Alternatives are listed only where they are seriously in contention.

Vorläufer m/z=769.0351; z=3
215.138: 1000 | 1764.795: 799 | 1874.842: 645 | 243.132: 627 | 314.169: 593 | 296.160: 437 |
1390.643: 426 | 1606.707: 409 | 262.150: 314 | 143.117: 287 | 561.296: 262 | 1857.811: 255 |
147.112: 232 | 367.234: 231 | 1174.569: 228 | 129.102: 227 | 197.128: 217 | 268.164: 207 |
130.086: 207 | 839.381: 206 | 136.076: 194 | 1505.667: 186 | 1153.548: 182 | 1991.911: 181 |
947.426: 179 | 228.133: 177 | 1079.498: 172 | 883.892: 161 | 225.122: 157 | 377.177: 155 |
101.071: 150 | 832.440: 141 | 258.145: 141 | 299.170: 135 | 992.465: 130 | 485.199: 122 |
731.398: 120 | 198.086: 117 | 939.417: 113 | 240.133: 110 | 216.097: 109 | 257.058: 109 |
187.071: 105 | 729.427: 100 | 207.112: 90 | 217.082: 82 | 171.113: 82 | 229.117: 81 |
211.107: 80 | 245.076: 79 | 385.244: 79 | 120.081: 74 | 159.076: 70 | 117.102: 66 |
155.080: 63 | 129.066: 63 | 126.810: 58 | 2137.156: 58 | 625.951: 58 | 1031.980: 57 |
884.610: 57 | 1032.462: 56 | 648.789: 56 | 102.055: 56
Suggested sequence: ELAVQSATDTN[Deamidated]TDNDRANLQK (prob. 0.95)
Formula: C92H153N29O40 | Theoretical neutral mass: 2304.0830 Da | Error: +0.2 ppm | Precursor neutral mass: 2304.083 Da | Stretches of unproven order: E1-L2, V4-Q5, T10-N11, T12-D15, R16-Q20
Assignments:
  147.112 y1 +K
  729.427 y6
  1174.569 y10
  1390.643 y12 +TN[Deamidated]
  1505.667 y13 +D
  1606.707 y14 +T
  839.381 y15^2+ +A
  1764.795 y16 +S
  1991.911 y18 +VQ
  1031.980 y19^2+ +A
  243.132 b2 +EL
  314.169 b3 +A
  129.102 y1-H2O
  130.086 y1-NH3
  258.145 y2-NH3
  1874.842 y17-H2O
  1079.498 y20-H2O^2+
  225.122 b2-H2O
  296.160 b3-H2O
  102.055 a1
  215.138 a2
  143.117 internal AV-CO
  159.076 internal SA
  171.113 internal AV
  198.086 internal QS-H2O
  216.097 internal QS
  217.082 internal TD
  228.133 internal VQ
  299.170 internal AVQ
  101.071 immonium Q

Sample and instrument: Proteins were subjected to digestion with trypsin. Instrument = Q Exactive. Fragment peaks have been charge-reduced to 1+ wherever their charge could be determined.